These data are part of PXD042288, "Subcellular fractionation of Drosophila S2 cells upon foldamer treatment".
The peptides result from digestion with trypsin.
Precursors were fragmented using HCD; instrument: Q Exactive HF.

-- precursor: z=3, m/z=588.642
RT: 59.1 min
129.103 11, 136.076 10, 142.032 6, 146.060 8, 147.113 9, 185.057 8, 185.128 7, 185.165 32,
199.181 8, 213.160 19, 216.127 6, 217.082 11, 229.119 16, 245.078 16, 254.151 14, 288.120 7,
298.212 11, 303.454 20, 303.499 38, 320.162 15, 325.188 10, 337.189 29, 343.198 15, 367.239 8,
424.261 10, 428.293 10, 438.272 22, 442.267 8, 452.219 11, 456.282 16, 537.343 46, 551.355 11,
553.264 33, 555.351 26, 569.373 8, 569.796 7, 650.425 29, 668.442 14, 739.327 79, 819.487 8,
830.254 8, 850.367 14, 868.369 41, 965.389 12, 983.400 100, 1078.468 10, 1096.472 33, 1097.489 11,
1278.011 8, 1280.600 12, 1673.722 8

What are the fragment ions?
147.113 is y1, 337.189 is y2, 452.219 is y3, 553.264 is y4, 739.327 is y6, 868.369 is y7, 983.400 is y8, 1096.472 is y9, 1280.600 is y11, 213.160 is b2, 555.351 is b6, 668.442 is b7, 129.103 is y1-H2O, 320.162 is y2-NH3, 850.367 is y7-H2O, 965.389 is y8-H2O, 1078.468 is y9-H2O, 537.343 is b6-H2O, 650.425 is b7-H2O, 185.165 is a2, 185.128 is int IA, 217.082 is int TD, 229.119 is int ID, 245.078 is int DE, 288.120 is int GET, 298.212 is int IAL, 343.198 is int GTIA

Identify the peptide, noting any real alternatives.
VLGTIALIDEGETDW[Trp->Kynurenin]K 0.90

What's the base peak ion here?
For m/z 983.400, the assignment is y8: the last 8 residues (DEGETDWK), charge 1+.

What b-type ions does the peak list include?
b2, b6 and b7.

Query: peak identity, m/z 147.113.
That's y1 at m/z 147.113, in other words the last residue (K), charge 1+.